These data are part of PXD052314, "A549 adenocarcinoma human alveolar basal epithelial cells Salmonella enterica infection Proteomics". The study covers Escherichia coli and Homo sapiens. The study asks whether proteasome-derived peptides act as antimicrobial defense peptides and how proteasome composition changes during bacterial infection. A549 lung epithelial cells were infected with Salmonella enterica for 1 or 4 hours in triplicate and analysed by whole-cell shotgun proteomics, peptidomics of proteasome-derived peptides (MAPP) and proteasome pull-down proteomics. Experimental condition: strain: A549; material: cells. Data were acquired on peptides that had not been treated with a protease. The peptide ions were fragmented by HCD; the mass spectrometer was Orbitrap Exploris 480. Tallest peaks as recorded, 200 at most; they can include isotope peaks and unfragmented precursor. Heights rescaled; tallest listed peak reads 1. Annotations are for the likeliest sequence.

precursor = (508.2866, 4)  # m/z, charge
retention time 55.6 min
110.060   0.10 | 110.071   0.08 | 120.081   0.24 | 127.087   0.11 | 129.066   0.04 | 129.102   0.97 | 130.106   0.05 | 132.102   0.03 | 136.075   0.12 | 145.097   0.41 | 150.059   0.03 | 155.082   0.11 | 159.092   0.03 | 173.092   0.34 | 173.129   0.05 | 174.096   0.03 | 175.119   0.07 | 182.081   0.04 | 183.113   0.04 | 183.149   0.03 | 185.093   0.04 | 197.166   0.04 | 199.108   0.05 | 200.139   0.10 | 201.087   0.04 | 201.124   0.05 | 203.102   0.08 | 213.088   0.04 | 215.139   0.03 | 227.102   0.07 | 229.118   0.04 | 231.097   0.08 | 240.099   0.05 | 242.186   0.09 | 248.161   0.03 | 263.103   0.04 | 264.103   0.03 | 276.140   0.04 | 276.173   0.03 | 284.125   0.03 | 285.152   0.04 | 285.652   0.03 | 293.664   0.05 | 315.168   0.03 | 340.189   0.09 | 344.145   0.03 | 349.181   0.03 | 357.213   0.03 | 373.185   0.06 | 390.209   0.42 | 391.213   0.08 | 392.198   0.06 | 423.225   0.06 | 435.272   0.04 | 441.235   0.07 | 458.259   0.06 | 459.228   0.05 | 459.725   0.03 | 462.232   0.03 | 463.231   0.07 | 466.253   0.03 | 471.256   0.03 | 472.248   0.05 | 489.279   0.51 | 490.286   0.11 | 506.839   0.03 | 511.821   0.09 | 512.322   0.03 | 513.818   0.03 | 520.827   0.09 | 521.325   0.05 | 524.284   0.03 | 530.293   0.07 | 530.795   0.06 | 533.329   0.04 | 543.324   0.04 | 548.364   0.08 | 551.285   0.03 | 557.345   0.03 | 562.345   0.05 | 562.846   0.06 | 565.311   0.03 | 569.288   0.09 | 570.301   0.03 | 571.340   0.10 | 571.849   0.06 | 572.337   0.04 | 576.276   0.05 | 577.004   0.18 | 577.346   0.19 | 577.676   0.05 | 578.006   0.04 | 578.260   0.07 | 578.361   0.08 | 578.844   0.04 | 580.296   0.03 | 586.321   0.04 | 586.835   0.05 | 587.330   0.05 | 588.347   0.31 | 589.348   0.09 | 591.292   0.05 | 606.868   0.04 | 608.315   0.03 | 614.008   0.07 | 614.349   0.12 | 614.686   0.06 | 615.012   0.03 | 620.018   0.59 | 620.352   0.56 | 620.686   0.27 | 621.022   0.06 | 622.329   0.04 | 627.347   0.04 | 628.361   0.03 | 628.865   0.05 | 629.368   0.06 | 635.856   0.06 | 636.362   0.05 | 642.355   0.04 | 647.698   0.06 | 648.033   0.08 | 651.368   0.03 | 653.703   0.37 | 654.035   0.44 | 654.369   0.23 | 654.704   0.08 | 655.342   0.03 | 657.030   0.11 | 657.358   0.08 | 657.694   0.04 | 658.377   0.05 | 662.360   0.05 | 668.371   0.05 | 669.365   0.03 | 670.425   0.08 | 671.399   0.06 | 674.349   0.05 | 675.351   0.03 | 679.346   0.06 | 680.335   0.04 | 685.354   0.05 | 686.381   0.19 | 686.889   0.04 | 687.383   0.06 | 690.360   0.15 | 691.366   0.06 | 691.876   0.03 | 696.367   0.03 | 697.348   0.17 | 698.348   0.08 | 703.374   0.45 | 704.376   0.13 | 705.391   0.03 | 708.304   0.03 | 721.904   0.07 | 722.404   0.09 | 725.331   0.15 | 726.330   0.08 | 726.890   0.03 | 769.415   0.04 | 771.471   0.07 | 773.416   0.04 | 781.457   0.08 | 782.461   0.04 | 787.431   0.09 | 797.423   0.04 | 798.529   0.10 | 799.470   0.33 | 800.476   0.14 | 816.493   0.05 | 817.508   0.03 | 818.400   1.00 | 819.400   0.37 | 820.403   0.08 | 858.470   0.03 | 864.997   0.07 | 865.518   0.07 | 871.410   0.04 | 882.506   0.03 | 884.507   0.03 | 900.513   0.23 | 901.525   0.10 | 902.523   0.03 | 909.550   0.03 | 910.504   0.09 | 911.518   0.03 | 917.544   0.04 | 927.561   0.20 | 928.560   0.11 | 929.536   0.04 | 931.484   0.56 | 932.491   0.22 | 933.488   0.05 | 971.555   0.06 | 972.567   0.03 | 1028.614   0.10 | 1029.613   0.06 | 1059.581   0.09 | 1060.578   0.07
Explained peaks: 175.12 (y1), 390.21 (y3), 489.28 (y4), 588.35 (y5), 703.37 (y6), 818.40 (y7), 931.48 (y8), 1059.58 (y9), 530.29 (y9++), 586.84 (y10++), 543.32 (y14+++), 865.00 (y15++), 577.00 (y15+++), 620.02 (y16+++), 653.70 (y17+++), 173.09 (b2), 858.47 (b8), 971.56 (b9), 606.87 (b11++), 373.19 (y3-NH3), 472.25 (y4-NH3), 155.08 (b2-H2O), 284.13 (b3-H2O), 145.10 (a2), 173.13 (int. TV-CO), 183.11 (int. TV-H2O), 201.12 (int. TV), 203.10 (int. TE-CO), 213.09 (int. TE-H2O), 229.12 (int. ID), 231.10 (int. TE), 242.19 (int. LK), 315.17 (int. VNT), 344.15 (int. IDD), 357.21 (int. KID), 174.10 (b2 iso1), 391.21 (y3 iso1), 490.29 (y4 iso1), 530.80 (y9++ iso1), 589.35 (y5 iso1), 620.35 (y16+++ iso1), 620.69 (y16+++ iso2), 621.02 (y16+++ iso3), 654.04 (y17+++ iso1), 654.37 (y17+++ iso2), 654.70 (y17+++ iso3), 704.38 (y6 iso1), 819.40 (y7 iso1), 820.40 (y7 iso2), 932.49 (y8 iso1), 933.49 (y8 iso2), 972.57 (b9 iso1), 1060.58 (y9 iso1)
Matches:
  ATETVRSILKIDDVVNTR: 0.99
Calculated mass: 2029.1168 Da | Error: +0.3 ppm | Explained intensity: 48% | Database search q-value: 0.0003 | Protein match: T-complex protein 1 subunit delta (CCT4, P50991) | Species: Homo sapiens | Order taken from the database: V5-I8, N16-T17
Another precursor seems to contribute: PELTQQVFDAKNM/3 at m/z 507.58, with 150.06 (y1), 227.10 (b2), 264.10 (y2), 340.19 (b3), 392.20 (y3), 441.24 (b4), 463.23 (y4), 578.26 (y5), 697.35 (b6), 725.33 (y6)